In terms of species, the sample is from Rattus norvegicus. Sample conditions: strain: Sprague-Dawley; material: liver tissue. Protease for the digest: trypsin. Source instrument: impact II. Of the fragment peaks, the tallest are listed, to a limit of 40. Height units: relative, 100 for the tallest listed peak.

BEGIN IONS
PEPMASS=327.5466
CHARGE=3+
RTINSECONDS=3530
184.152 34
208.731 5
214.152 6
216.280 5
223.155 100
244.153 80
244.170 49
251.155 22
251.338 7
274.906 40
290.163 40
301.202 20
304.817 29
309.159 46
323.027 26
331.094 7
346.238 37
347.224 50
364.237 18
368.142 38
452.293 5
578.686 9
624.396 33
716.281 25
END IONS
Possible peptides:
#1 HILLFLPK, good, 90%
Formula: C50H81N11O9 | Monoisotopic mass: 979.6219 Da | Precursor error: -4.0 ppm | Protein match: Protein disulfide-isomerase (P4hb, P04785) | Position in protein: 258-265 | Observed mass: 979.618 Da | Termini: one end was not made by the enzyme
Interpreted peaks: 244.170 = y2, 251.155 = b2, 364.237 = b3, 624.396 = b5, 244.153 = y4-NH3^2, 223.155 = a2